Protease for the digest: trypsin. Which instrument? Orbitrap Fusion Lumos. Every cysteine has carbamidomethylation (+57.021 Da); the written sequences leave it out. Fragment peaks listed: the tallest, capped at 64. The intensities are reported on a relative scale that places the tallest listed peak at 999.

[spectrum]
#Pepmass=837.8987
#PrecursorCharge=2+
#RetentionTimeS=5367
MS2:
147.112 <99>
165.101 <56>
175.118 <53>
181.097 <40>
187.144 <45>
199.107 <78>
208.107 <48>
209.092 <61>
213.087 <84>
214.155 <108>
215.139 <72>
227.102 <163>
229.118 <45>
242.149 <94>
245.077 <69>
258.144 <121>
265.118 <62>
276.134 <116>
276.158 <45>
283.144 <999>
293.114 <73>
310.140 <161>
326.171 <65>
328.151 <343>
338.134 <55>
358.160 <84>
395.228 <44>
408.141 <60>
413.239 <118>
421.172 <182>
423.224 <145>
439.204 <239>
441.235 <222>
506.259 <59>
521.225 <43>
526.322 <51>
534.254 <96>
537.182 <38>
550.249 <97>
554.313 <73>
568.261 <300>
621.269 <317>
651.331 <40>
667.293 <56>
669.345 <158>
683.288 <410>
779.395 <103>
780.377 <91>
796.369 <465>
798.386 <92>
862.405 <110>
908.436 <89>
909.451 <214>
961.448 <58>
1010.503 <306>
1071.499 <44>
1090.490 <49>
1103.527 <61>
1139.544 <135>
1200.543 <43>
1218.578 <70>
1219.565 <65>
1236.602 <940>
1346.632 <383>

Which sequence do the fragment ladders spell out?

The precursor, m/z 837.8987 with charge state 2+, has neutral mass 1673.783 Da.

y ladder, read from the C-terminal end, beginning with water plus a proton (19.018):
y1 147.112: +128.094 = K
y2 276.158: +129.046 = E
y4 568.261: +292.103 = a gap consistent with E + Y
y5 683.288: +115.027 = D
y6 796.369: +113.081 = L/I
y7 909.451: +113.082 = L/I
y8 1010.503: +101.052 = T
y9 1139.544: +129.041 = E
Delta (MH+ - last y): 535.25 = a gap that this step does not resolve

For the b series, read from the N-terminus and start from a proton (1.007):
b(n) 439.204: +438.197 = a gap that this step does not resolve
b(n) 1236.602: +797.398 = a gap that this step does not resolve
How far from the last b ion to MH+ minus water? 420.18 = a gap that this step does not resolve

b 439.204 plus y 1139.544 differs from the neutral mass plus two protons by 97.05 = P
b 1236.602 plus y 568.261 differs from the neutral mass plus two protons by 129.07 = E
b 1236.602 plus y 276.158 differs from the neutral mass plus two protons by 163.04 = Y

So far the sequence reads <438.197>PETLLDEYEK, with masses in place of the unread parts. L is written for L/I.

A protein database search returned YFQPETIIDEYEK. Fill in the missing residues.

438.197: YFQ, 438.190 by calculation
Whole peptide: calculated 1673.782 Da, measured 1673.783.

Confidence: confident
Labelled peaks: 283.144 -> a2; 1236.602 -> b10; 796.369 -> y6; 683.288 -> y5; 1346.632 -> y11-H2O; 328.151 -> int(PET); 1010.503 -> y8; 568.261 -> y4; 439.204 -> b3; 441.235 -> int(PETI); 909.451 -> y7; 227.102 -> int(PE); 310.140 -> int(PET-H2O); 669.345 -> int(PETIID); 1139.544 -> y9; 258.144 -> y2-H2O; 276.134 -> int(FQ); 862.405 -> b7-NH3; 147.112 -> y1; 550.249 -> y4-H2O; 358.160 -> int(IDE); 199.107 -> int(PE-CO); 293.114 -> int(EY); 215.139 -> int(TI); 1218.578 -> b10-H2O; 245.077 -> int(DE); 1219.565 -> b10-NH3; 265.118 -> int(EY-CO); 209.092 -> int(PE-H2O); 408.141 -> int(DEY); 1090.490 -> b9-NH3; 187.144 -> int(TI-CO); 276.158 -> y2; 229.118 -> int(ID); 521.225 -> int(IDEY); 537.182 -> int(DEYE)